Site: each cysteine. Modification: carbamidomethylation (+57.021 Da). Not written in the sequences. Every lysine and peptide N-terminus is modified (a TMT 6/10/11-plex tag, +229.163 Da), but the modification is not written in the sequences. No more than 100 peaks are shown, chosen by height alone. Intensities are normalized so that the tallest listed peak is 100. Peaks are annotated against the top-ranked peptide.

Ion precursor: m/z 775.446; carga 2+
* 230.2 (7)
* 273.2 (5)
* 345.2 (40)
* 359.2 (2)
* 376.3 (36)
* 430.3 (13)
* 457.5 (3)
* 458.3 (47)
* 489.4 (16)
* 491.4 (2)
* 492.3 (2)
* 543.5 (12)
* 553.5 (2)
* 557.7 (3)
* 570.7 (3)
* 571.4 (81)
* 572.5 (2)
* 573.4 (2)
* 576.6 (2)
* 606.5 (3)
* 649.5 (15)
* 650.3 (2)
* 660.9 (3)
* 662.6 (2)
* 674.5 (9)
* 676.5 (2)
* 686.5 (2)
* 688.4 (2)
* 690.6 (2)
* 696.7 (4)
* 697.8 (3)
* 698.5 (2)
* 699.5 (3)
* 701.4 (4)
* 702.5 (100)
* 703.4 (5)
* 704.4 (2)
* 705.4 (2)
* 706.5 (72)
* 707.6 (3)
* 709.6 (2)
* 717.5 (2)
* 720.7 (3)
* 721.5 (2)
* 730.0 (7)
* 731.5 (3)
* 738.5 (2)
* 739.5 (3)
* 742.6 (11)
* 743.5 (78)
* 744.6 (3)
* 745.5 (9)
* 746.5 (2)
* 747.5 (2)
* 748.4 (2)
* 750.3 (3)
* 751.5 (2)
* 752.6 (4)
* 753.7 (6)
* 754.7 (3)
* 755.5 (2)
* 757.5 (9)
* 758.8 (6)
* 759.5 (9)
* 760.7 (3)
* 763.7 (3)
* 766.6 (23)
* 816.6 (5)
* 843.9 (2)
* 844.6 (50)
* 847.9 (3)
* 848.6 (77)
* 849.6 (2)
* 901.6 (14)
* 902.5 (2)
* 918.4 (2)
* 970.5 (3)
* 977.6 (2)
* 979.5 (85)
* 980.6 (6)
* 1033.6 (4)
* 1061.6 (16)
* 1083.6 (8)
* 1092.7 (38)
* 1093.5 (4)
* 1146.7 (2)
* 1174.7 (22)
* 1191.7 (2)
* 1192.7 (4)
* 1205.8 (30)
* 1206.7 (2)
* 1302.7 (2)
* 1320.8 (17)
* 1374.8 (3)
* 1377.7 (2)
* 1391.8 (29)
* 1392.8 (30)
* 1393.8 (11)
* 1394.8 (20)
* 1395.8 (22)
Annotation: b1+ 345.2; y1+ 376.3; a2+ 430.3; b2+ 458.3; y2+ 489.4; a3+ 543.5; b3+ 571.4; b3+ M+1 572.5; y3+ 649.5; y3+ M+1 650.3; a4+ 674.5; y4-H2O+ 688.4; b4+ 702.5; b4+ M+1 703.4; y4+ 706.5; y4+ M+1 707.6; a5+ 745.5; y5-H2O+ 759.5; precursor-H2O++ 766.6; b6+ 844.6; y6+ 848.6; y6+ M+1 849.6; b7+ 901.6; b7+ M+1 902.5; y7+ 979.5; y7+ M+1 980.6; a8+ 1033.6; b8+ 1061.6; y8+ 1092.7; y8+ M+1 1093.5; a9+ 1146.7; b9+ 1174.7; y9+ 1205.8; y9+ M+1 1206.7
ID: DLLMAAGCIK
Certainty: very high
Mods: only the fixed ones; Explained intensity: 68%; Bonds covered: 8 of 9; Organism: Homo sapiens; Measured neutral mass: 1548.877 Da

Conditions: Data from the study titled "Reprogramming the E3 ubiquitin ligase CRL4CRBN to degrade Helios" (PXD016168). The sample originates from Homo sapiens. The sample: run type: fraction series; strain: Jurkat; material: cells; health: T-cell acute lymphoblastic leukemia cell line; time: 4 hours; tmt channels: vehicle (DMSO) x3, ALV1 1 µM, ALV2 1 µM; fraction: 10. The protease used was trypsin. Instrument: Orbitrap Fusion Lumos (fragmentation by CID). Fragments were measured at unit resolution, so match them within 0.5 m/z.